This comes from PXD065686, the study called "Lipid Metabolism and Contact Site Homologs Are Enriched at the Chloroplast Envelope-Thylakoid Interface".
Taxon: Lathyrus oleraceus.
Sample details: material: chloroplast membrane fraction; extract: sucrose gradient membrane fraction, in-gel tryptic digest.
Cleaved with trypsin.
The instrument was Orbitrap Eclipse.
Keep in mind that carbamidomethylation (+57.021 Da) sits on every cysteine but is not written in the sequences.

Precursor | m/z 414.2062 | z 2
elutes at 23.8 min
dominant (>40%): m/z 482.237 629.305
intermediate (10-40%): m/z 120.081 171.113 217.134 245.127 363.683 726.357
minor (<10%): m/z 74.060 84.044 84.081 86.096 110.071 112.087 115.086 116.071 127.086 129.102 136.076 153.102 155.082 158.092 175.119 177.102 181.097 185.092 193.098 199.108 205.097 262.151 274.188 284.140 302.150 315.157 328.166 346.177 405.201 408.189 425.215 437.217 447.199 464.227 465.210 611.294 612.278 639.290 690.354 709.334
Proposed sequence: TPFGYSR - very strong, 99%
Elemental formula: C38H54N10O11
Theoretical neutral mass: 826.3974 Da
Error: +0.6 ppm
Backbone bonds with an ion: 6 of 6
Source protein: Uncharacterized protein (KIW84_070030, A0A9D4ZRL5)
Protein positions: 87-93
Peaks accounted for:
175.119  y1
262.151  y2
425.215  y3
482.237  y4
629.305  y5
315.157  y5²⁺
726.357  y6
363.683  y6²⁺
199.108  b2
346.177  b3
158.092  y1-NH3
245.127  y2-NH3
408.189  y3-NH3
464.227  y4-H2O
465.210  y4-NH3
611.294  y5-H2O
612.278  y5-NH3
709.334  y6-NH3
181.097  b2-H2O
328.166  b3-H2O
74.060  a1
171.113  a2
405.201  p-H2O²⁺
177.102  int(FG-CO)
205.097  int(FG)
302.150  int(PFG)
112.087  Imm-R-NH3
120.081  Imm-F
136.076  Imm-Y